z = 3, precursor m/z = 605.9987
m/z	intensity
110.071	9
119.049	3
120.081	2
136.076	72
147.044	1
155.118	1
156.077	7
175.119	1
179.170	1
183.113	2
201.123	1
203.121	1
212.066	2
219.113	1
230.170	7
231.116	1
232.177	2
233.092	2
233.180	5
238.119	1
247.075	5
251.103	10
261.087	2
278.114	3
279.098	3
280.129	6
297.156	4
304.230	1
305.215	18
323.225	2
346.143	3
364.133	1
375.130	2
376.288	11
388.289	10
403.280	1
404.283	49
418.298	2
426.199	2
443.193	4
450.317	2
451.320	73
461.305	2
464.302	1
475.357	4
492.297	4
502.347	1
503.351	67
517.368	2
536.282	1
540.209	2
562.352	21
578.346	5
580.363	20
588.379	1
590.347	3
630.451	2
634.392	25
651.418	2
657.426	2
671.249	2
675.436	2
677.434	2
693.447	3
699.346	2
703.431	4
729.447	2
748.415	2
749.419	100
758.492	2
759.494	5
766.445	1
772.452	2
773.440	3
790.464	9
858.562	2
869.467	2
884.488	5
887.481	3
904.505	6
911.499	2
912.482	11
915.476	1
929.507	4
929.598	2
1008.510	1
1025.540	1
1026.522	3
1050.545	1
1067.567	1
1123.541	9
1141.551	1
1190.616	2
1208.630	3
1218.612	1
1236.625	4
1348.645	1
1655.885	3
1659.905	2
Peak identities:
136.08 immonium Y
203.12 int VM-CO
212.07 int NN[Ammonia-loss]
231.12 int VM
247.08 int MD
251.10 int DY-CO
278.11 int YN
279.10 int DY
305.22 whole tag
346.14 int VMD
375.13 int YNN[Ammonia-loss]
376.29 a1
404.28 b1
451.32 y1
475.36 a2
503.35 b2
562.35 y2-H2O
580.36 y2
634.39 b3
675.44 y3-H2O
693.45 y3
749.42 b4
772.45 y4-H2O
773.44 y4-NH3
790.46 y4
884.49 a5
887.48 y5-NH3
904.51 y5
912.48 b5
1008.51 b6-H2O
1026.52 b6
1050.55 y6-NH3
1067.57 y6
1123.54 b7
1208.63 a8
1218.61 b8-H2O
1236.63 b8
1348.65 b9-NH3
Suggested sequence: [TMTpro]-VVMDYNN[Ammonia-loss]LEK[TMTpro]
Est. probability: 0.90
Not ruled out: -
Mods: a TMTpro tag on the N-terminus, ammonia loss on N7 and a TMTpro tag on K10 | Formula: C69[13C]14H132N14[15N]4O24S | Cleavages seen: 9 of 9 | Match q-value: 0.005 | Protein: Purine nucleoside phosphorylase (Pnp, P85973) | Protein's organism: Rattus norvegicus

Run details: Biological source: Rattus norvegicus. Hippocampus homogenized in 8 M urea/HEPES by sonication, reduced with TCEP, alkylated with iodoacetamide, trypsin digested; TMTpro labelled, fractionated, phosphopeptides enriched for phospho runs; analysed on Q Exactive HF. Recorded for this sample: material: hippocampus; time: aged (70 weeks old at start); tmt mix: ethanol gavage and water gavage rats; fraction: 4. Digestion: trypsin. Measured on Q Exactive HF.